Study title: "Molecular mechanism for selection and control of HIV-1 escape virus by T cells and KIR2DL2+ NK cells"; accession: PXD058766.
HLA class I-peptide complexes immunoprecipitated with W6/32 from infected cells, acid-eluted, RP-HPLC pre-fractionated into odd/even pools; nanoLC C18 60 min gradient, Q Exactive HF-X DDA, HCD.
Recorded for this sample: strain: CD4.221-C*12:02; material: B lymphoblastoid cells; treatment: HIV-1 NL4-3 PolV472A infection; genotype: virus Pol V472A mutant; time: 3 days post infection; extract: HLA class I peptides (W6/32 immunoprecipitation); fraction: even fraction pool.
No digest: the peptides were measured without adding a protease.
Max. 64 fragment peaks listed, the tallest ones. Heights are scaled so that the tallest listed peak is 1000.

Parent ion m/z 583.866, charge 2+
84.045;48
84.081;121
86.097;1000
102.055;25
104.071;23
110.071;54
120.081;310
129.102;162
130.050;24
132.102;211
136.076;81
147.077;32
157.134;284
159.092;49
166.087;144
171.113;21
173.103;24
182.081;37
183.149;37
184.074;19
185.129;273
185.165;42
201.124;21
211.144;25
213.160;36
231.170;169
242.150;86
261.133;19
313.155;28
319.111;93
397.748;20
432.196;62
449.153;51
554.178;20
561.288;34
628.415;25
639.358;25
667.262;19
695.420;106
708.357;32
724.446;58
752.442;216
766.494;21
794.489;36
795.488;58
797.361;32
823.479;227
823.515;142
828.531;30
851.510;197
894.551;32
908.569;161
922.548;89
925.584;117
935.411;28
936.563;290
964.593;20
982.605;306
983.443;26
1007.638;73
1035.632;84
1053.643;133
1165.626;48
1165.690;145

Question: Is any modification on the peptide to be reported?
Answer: No modifications to list.

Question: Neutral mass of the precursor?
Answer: (m/z − 1.00728) × 2 = 1165.717 Da.

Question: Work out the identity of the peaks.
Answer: 132.102 -> y_1 +L, 231.170 -> y_2 +V, 628.415 -> y_6, 828.531 -> y_8 +SI, 925.584 -> y_9 +P, 982.605 -> y_10 +G, 1053.643 -> y_11 +A, 185.129 -> b_2 +IA, 242.150 -> b_3 +G, 695.420 -> b_7, 752.442 -> b_8 +G, 823.479 -> b_9 +A, 936.563 -> b_10 +L, 1035.632 -> b_11 +V, 213.160 -> y_2-H2O, 964.593 -> y_10-H2O, 157.134 -> a_2, 724.446 -> a_8, 795.488 -> a_9, 908.569 -> a_10, 1007.638 -> a_11, 201.124 -> int. SI, 86.097 -> immonium L/I

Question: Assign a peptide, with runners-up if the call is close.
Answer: IAGPSIRGALVL
Reliability: 0.99

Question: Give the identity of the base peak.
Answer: For m/z 86.097, the assignment is immonium L/I: the immonium ion of leucine or isoleucine.

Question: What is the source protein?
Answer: Non-selective voltage-gated ion channel VDAC1 (VDAC1, P21796, Homo sapiens), residues 133 to 144.

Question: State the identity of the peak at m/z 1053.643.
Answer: The ion y_11 accounts for m/z 1053.643: the last 11 residues (AGPSIRGALVL), charge 1+.

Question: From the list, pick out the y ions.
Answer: y1, y2, y6, y8, y9, y10 and y11.